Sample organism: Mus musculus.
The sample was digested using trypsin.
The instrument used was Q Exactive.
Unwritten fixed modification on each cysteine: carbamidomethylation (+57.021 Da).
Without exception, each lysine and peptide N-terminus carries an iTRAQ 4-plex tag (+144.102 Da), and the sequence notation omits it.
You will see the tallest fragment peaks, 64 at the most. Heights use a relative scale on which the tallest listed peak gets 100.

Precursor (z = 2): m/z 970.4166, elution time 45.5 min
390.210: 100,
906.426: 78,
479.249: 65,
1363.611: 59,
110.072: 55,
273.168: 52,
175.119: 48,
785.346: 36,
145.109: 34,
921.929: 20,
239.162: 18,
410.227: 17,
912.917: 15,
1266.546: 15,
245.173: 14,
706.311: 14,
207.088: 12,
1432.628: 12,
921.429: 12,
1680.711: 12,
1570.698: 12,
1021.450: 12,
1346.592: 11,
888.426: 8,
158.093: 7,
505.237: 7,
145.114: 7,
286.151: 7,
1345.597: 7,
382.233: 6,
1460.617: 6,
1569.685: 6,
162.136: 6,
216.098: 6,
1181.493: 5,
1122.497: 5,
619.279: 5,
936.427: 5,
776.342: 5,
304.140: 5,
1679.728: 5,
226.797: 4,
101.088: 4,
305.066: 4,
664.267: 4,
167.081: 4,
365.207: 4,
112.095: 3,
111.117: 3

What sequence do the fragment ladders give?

Given a precursor m/z of 970.4166 and a charge of 2+, the neutral mass equals 1938.819 Da.

Take water plus a proton (19.018) as the start and read the y series from the C-terminus:
y1 175.119: +156.101 = R
y3 390.210: +215.091 = tentatively N + T, or Q + S, order unknown
y4 505.237: +115.027 = D
y5 619.279: +114.042 = N
y6 706.311: +87.032 = S
y8 906.426: +200.115 = tentatively L/I + S, or T + V, order unknown
y9 1021.450: +115.024 = D
y10 1122.497: +101.047 = T
y12 1266.546: +144.049 = tentatively G + S, order unknown
y13 1363.611: +97.065 = P
End of the y ladder to MH+: 576.21 = a gap of unknown composition

The b ions, taken from the N-terminus, build up from a proton (1.007):
b1 273.168: +272.161 = Q with the terminal +144.10
b2 410.227: +137.059 = H

b 410.227 plus y 1363.611 differs from the neutral mass plus two protons by 167.00 = S(+79.97)

From these steps alone: QHS[+79.9663]P[144.049 Da]TD[200.115 Da]SND[215.091 Da]R.

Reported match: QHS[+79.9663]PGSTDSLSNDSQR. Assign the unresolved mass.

Gap 144.049 -> GS (144.053)
Gap 200.115 -> SL (200.116)
Gap 215.091 -> SQ (215.091)
Whole peptide: calculated 1938.819 Da, measured 1938.819.

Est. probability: 99%
Peak identities: 175.12 -> y(1), 390.21 -> y(3), 505.24 -> y(4), 619.28 -> y(5), 706.31 -> y(6), 906.43 -> y(8), 1021.45 -> y(9), 1122.50 -> y(10), 1266.55 -> y(12), 1363.61 -> y(13), 273.17 -> b(1), 410.23 -> b(2), 158.09 -> y(1)-NH3, 286.15 -> y(2)-NH3, 1345.60 -> y(13)-H2O, 1346.59 -> y(13)-NH3, 1432.63 -> y(14)-H3PO4, 1569.69 -> y(15)-H3PO4, 785.35 -> y(15)-H3PO4++, 479.25 -> b(3)-H3PO4, 936.43 -> b(8)-H3PO4, 245.17 -> a(1), 382.23 -> a(2), 921.43 -> precursor-H3PO4++, 216.10 -> int(SQ), 305.07 -> int(HS[+79.9663]), 110.07 -> Imm-H, 145.11 -> cleaved tag, 921.93 -> precursor-H3PO4++ isotope, 1570.70 -> y(15)-H3PO4 isotope